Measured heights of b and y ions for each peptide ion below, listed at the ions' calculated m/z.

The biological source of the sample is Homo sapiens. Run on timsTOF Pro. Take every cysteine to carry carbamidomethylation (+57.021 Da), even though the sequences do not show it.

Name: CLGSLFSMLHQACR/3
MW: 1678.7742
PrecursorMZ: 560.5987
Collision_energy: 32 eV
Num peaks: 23
274.122 40 b2
331.143 37 b3
335.150 35 y2
336.156 42 y5^2+
392.698 52 y6^2+
406.187 48 y3
418.175 39 b4
458.218 9 y7^2+
501.734 75 y8^2+
531.260 18 b5
534.245 80 y4
575.268 45 y9^2+
631.810 19 y10^2+
671.304 100 y5
673.323 29 b12^2+
675.326 64 y11^2+
703.837 60 y12^2+
765.360 29 b7
784.388 55 y6
915.429 44 y7
1002.461 35 y8
1149.529 17 y9
1262.613 19 y10

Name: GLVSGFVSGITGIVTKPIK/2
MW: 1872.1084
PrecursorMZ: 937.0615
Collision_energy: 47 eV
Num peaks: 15
357.213 100 b4
357.250 28 y3
414.235 26 b5
485.345 34 y4
561.303 48 b6
586.392 58 y5
660.372 27 b7
685.461 69 y6
747.404 32 b8
804.425 11 b9
855.566 12 y8
956.614 68 y9
1069.698 58 y10
1126.719 37 y11
1213.751 24 y12

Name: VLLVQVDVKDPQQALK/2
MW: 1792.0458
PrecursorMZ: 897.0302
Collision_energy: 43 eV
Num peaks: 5
459.293 37 y4
553.371 89 b5
767.466 19 b7
799.431 100 y7
1141.621 40 y10

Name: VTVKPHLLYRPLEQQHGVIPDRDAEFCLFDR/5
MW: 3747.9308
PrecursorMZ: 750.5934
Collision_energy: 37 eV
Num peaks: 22
300.192 44 b3
388.245 14 b7^2+
428.287 93 b4
437.214 53 y3
529.242 14 y8^2+
550.298 44 y4
604.369 12 b10^2+
662.398 47 b6
664.806 67 y10^2+
770.846 76 y12^2+
773.959 23 b13^2+
827.388 92 y13^2+
837.988 62 b14^2+
857.397 79 y6
876.922 42 y14^2+
902.017 60 b15^2+
905.433 79 y15^2+
970.547 43 b16^2+
973.963 49 y16^2+
1037.992 26 y17^2+
1102.021 12 y18^2+
1271.611 100 y21^2+

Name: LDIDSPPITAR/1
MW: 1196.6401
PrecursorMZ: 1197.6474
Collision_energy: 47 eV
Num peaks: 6
654.393 36 y6
738.367 24 b7
741.425 72 y7
851.451 100 b8
856.452 25 y8
969.536 86 y9